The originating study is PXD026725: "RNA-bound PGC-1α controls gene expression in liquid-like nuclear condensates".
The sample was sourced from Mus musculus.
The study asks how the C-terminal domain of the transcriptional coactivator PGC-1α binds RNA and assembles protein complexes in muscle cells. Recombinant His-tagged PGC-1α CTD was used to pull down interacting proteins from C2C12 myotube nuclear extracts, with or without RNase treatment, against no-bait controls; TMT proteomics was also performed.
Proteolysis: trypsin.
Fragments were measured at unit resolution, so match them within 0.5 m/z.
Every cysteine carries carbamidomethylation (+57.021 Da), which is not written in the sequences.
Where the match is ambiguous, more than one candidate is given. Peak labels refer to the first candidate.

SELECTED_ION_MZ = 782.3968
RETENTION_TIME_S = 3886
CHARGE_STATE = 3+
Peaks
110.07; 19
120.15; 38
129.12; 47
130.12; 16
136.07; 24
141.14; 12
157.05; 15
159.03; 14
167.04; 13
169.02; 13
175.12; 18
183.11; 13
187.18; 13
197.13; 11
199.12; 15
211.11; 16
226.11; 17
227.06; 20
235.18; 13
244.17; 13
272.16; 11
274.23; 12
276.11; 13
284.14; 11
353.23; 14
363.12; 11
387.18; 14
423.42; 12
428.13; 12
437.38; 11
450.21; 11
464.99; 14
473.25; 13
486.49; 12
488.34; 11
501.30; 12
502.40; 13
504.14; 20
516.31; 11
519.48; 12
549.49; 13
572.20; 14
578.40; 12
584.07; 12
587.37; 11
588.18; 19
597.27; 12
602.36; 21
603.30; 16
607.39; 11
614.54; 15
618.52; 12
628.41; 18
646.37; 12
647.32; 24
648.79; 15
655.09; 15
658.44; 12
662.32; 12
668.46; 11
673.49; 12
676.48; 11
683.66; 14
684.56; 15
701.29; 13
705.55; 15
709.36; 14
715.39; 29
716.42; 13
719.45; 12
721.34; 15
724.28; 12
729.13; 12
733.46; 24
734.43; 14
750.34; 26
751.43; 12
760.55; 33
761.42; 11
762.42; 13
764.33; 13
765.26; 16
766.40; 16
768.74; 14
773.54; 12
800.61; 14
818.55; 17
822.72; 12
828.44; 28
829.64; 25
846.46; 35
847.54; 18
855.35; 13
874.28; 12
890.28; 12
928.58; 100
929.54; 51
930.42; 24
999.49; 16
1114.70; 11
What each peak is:
* 175.12 = y1 +R
* 274.23 = y2 +V
* 516.31 = y4 +EL
* 647.32 = y5 +M
* 760.55 = y6 +L
* 928.58 = y8 +PA
* 750.34 = y13(2+)
* 353.23 = b4
* 450.21 = b5 +P
* 646.37 = b7 +PV
* 733.46 = b8 +S
* 846.46 = b9 +L
* 709.36 = b14(2+)
* 715.39 = b8-H2O
* 828.44 = b9-H2O
* 110.07 = imm. H
* 716.42 = b8-H2O 13C
* 734.43 = b8 13C
* 761.42 = y6 13C
* 847.54 = b9 13C
* 929.54 = y8 13C
Peptide: HGTGPPVSLPECNAPALMELVR
How sure: confident
Chemical formula: C101H165N29O31S2
Calculated mass: 2344.1668 Da
Precursor error: +0.8 ppm
From protein: Angiomotin-like protein 1 (Amotl1, Q9D4H4)
Protein's organism: Mus musculus
Order not fixed by the main ion series: H1-G4, P6-V7, P10-A14, P15-A16, E19-L20